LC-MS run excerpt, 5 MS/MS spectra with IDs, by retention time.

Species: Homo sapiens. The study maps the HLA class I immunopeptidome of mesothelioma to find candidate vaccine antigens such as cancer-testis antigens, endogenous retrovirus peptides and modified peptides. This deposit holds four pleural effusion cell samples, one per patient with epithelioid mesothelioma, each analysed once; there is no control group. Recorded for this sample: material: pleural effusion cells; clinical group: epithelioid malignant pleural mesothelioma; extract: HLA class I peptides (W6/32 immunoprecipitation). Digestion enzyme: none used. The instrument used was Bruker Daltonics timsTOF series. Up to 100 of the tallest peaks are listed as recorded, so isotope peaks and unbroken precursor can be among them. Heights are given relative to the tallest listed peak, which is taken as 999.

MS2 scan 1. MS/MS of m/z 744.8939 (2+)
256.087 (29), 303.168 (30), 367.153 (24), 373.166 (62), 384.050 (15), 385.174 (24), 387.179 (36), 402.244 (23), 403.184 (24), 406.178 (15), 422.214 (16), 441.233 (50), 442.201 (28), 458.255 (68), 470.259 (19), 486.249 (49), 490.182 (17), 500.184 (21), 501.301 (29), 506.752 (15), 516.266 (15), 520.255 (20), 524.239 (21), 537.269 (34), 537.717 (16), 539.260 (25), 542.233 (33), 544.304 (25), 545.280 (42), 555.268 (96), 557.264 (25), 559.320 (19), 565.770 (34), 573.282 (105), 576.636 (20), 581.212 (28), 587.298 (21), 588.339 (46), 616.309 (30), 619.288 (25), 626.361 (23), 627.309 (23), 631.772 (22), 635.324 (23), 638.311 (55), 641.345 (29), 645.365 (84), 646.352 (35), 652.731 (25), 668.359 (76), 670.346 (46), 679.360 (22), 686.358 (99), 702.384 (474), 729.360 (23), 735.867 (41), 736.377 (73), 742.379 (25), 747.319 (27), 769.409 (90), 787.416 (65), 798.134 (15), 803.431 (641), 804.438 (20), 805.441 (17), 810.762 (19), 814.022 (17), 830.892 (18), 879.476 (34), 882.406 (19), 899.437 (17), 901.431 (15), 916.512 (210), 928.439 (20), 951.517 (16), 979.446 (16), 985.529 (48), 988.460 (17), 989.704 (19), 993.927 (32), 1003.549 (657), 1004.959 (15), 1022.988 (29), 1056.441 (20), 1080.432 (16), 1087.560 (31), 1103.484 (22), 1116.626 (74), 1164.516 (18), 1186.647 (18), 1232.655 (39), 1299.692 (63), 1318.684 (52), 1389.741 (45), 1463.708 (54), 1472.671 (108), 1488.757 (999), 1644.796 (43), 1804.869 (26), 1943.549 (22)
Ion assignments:
m/z 303.168: y(2)
m/z 373.166: b(4)
m/z 387.179: int ASDI
m/z 402.244: y(3)
m/z 403.184: int SDIS
m/z 458.255: a(5)
m/z 486.249: b(5)
m/z 501.301: y(4)
m/z 545.280: a(6)
m/z 555.268: b(6)-H2O
m/z 573.282: b(6)
m/z 588.339: y(5)
m/z 616.309: y(12)²⁺
m/z 645.365: y(6)
m/z 668.359: b(7)-H2O
m/z 686.358: b(7)
m/z 702.384: y(7)
m/z 735.867: precursor-H2O²⁺
m/z 736.377: precursor-NH3²⁺
m/z 769.409: b(8)-H2O
m/z 787.416: b(8)
m/z 803.431: y(8)
m/z 804.438: y(8) iso1
m/z 805.441: y(8) iso2
m/z 901.431: b(10)
m/z 916.512: y(9)
m/z 985.529: y(10)-H2O
m/z 988.460: b(11)
m/z 1003.549: y(10)
m/z 1087.560: b(12)
m/z 1116.626: y(11)
m/z 1186.647: b(13)
m/z 1318.684: y(13)
m/z 1389.741: y(14)
Likeliest peptide: VASDISLTGGSVVQR - 99%
Mass error: -14.2 ppm; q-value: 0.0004

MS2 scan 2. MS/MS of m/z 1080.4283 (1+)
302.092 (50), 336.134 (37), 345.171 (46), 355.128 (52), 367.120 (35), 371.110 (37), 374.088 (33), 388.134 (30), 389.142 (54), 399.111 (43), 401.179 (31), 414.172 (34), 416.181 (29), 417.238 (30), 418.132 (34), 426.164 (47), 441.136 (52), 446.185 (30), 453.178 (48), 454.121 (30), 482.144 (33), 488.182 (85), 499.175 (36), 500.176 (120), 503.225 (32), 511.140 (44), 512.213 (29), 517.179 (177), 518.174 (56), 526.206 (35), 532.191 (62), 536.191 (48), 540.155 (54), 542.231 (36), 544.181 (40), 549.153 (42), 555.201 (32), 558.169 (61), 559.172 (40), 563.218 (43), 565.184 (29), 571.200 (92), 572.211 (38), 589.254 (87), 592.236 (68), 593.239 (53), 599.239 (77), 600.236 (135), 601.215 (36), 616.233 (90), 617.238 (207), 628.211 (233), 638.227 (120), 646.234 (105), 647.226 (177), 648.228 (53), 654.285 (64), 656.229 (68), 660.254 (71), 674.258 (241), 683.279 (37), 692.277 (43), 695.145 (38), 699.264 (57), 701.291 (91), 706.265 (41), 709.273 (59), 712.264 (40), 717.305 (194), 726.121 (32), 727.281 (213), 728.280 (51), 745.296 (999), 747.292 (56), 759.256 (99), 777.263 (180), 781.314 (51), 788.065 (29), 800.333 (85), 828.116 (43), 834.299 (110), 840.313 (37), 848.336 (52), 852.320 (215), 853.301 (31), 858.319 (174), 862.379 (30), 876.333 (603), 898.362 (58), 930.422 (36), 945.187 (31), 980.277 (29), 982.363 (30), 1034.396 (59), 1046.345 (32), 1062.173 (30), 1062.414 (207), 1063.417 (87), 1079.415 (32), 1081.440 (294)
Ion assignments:
m/z 302.092: int EGD
m/z 336.134: y(2)
m/z 389.142: int EGAM
m/z 446.185: y(4)-H2O
m/z 599.239: b(6)-H2O
m/z 617.238: b(6)
m/z 674.258: b(7)
m/z 717.305: a(8)
m/z 727.281: b(8)-H2O
m/z 728.280: b(8)-H2O iso1
m/z 745.296: b(8)
m/z 834.299: y(8)-H2O
m/z 848.336: a(9)
m/z 852.320: y(8)
m/z 858.319: b(9)-H2O
m/z 876.333: b(9)
m/z 1062.414: precursor-H2O
m/z 1063.417: precursor-H2O iso1
Likeliest peptide: VEGDSEGAMW - 99%
Mass error: -1.8 ppm; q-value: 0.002

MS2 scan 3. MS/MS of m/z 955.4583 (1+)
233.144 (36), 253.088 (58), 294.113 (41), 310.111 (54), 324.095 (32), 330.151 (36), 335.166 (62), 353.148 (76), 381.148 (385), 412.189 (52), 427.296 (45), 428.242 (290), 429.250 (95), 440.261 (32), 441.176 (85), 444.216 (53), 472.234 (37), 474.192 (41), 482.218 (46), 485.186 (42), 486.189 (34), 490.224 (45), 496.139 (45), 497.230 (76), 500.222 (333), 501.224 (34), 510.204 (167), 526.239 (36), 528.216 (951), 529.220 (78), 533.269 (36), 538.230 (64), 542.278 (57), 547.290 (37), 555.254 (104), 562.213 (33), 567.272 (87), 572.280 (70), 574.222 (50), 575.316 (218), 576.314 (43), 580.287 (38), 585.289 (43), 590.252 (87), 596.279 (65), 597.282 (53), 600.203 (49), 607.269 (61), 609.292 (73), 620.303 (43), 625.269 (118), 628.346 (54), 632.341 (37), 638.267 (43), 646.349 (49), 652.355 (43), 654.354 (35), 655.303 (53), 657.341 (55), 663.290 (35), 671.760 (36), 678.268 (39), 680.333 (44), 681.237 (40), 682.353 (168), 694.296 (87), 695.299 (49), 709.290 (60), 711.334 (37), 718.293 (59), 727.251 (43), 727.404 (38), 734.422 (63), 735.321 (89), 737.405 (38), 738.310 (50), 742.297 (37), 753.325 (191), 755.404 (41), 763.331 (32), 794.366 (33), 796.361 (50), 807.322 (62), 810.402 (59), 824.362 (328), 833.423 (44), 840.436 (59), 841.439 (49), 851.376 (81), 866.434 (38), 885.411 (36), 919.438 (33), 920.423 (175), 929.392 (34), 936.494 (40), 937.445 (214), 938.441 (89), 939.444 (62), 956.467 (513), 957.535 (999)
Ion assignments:
m/z 253.088: b(2)
m/z 310.111: b(3)
m/z 353.148: a(4)
m/z 381.148: b(4)
m/z 428.242: y(4)
m/z 429.250: y(4) iso1
m/z 444.216: int AFPQ
m/z 500.222: a(5)
m/z 501.224: a(5) iso1
m/z 510.204: b(5)-H2O
m/z 528.216: b(5)
m/z 529.220: b(5) iso1
m/z 575.316: y(5)
m/z 576.314: y(5) iso1
m/z 597.282: a(6)
m/z 625.269: b(6)
m/z 646.349: y(6)
m/z 735.321: b(7)-H2O
m/z 753.325: b(7)
m/z 796.361: a(8)
m/z 824.362: b(8)
m/z 840.436: y(8)
m/z 841.439: y(8) iso1
m/z 937.445: precursor-H2O
m/z 938.441: precursor-H2O iso1
m/z 939.444: precursor-H2O iso2
Likeliest peptide: DHGAFPQAL - 99%
Mass error: -5.1 ppm; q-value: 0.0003

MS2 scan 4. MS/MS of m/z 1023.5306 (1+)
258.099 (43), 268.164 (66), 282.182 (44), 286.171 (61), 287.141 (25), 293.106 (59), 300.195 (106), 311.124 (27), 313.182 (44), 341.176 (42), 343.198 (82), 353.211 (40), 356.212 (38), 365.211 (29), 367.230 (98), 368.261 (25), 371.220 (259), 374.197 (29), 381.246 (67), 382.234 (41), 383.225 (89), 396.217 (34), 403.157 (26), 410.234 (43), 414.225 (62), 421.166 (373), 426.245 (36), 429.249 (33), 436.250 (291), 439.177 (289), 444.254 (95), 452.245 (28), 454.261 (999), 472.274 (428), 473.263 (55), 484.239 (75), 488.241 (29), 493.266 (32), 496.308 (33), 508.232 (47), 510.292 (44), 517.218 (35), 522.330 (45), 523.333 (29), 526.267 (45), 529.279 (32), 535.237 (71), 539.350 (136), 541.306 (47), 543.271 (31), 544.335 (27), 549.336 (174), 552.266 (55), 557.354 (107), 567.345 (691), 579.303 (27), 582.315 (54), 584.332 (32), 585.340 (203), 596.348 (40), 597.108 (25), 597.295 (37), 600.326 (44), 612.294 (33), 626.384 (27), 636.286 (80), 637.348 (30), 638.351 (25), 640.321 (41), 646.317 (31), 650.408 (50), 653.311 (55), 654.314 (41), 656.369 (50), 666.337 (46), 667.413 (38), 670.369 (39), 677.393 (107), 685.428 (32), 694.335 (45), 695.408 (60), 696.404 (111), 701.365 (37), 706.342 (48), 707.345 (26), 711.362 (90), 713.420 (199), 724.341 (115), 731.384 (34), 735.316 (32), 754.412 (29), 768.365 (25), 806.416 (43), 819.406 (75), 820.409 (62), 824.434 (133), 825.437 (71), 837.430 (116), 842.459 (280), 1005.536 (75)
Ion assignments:
m/z 268.164: int IAT-H2O
m/z 286.171: int IAT
m/z 300.195: b(3)
m/z 311.124: y(2)
m/z 343.198: int TIQ
m/z 353.211: b(4)-H2O
m/z 371.220: b(4)
m/z 421.166: y(3)-H2O
m/z 439.177: y(3)
m/z 454.261: b(5)-H2O
m/z 472.274: b(5)
m/z 535.237: y(4)-NH3
m/z 552.266: y(4)
m/z 567.345: b(6)-H2O
m/z 585.340: b(6)
m/z 636.286: y(5)-NH3
m/z 653.311: y(5)
m/z 654.314: y(5) iso1
m/z 685.428: a(7)
m/z 695.408: b(7)-H2O
m/z 696.404: b(7)-NH3
m/z 706.342: y(6)-H2O
m/z 707.345: y(6)-H2O iso1
m/z 713.420: b(7)
m/z 724.341: y(6)
m/z 819.406: y(7)-H2O
m/z 820.409: y(7)-H2O iso1
m/z 824.434: b(8)-H2O
m/z 825.437: b(8)-H2O iso1
m/z 837.430: y(7)
m/z 842.459: b(8)
m/z 1005.536: precursor-H2O
Likeliest peptide: SVIATIQEY - 99%
Mass error: -5.0 ppm; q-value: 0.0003

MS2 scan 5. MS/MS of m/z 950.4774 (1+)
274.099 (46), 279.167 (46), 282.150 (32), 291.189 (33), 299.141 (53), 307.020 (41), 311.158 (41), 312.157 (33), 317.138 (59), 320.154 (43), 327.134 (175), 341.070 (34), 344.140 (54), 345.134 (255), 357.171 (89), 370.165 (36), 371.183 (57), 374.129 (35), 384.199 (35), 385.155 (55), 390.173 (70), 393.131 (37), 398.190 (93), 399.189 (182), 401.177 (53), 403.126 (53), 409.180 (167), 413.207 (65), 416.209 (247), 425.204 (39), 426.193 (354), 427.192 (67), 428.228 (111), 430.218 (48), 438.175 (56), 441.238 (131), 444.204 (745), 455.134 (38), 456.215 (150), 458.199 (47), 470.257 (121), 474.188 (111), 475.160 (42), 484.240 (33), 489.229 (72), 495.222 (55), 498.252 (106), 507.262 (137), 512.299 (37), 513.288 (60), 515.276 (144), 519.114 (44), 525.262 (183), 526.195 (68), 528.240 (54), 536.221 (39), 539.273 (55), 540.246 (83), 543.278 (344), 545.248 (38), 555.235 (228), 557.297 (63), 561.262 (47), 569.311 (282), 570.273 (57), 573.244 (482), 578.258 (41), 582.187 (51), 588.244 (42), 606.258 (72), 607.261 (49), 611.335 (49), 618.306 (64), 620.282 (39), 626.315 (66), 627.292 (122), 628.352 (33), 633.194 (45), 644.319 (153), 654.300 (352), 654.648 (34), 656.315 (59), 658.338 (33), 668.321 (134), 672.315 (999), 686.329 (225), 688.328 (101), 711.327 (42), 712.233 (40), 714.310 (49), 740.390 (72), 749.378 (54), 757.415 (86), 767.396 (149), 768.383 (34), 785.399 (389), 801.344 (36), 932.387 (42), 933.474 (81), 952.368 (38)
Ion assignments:
m/z 274.099: b(3)
m/z 279.167: y(2)
m/z 317.138: a(4)
m/z 327.134: b(4)-H2O
m/z 345.134: b(4)
m/z 357.171: int EGAV
m/z 416.209: a(5)
m/z 426.193: b(5)-H2O
m/z 427.192: b(5)-H2O iso1
m/z 444.204: b(5)
m/z 507.262: y(4)
m/z 515.276: a(6)
m/z 525.262: b(6)-H2O
m/z 543.278: b(6)
m/z 644.319: a(7)
m/z 654.300: b(7)-H2O
m/z 672.315: b(7)
m/z 767.396: b(8)-H2O
m/z 785.399: b(8)
m/z 933.474: precursor-NH3
Likeliest peptide: SEGAVVEIF - 99%
Mass error: -5.8 ppm; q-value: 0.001